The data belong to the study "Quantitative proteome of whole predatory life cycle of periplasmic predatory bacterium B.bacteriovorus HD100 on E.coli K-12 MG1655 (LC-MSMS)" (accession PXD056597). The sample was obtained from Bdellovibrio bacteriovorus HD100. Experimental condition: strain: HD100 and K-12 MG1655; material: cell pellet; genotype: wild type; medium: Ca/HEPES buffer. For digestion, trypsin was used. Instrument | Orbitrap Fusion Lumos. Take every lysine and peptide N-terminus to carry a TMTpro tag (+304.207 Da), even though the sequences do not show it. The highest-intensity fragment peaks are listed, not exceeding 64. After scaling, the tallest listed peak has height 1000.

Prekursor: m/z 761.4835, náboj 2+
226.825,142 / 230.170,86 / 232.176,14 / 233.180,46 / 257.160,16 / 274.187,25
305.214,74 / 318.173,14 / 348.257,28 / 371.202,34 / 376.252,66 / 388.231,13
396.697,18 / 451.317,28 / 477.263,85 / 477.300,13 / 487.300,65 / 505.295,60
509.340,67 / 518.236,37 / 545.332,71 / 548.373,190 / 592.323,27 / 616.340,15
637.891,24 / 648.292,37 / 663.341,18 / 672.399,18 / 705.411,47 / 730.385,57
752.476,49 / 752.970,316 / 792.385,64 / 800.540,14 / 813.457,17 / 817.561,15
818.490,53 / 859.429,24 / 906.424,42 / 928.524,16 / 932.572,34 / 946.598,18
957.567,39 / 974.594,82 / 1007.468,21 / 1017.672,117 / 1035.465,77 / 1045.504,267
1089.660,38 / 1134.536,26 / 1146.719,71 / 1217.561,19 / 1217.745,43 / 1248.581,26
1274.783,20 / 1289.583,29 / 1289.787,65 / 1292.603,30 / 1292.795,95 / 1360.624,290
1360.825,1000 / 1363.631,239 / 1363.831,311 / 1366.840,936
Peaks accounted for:
- p-17^2, 752.97
- y2, 548.37
- y6, 1017.67
- b6, 974.59
- whole tag, 305.21
- y7, 1146.72
- y6^2, 509.34
- b1, 376.25
- b2, 505.30
- b5, 818.49
- p-18^2, 752.48
- b4, 705.41
- b6-17, 957.57
- a1, 348.26
- y1, 451.32
- b3, 592.32
- a6, 946.60
- y4, 817.56
- y4-17, 800.54
- a2, 477.30
Proposed sequence: AESLLRPK [very high, 99%]
Elemental formula: C56[13C]14H122N14[15N]4O18
Calculated mass: 1520.9536 Da
Precursor error: -0.7 ppm
Bonds covered: 7 of 7
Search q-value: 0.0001
Species: Bdellovibrio bacteriovorus
Observed mass: 1520.952 Da
Order taken from the database: none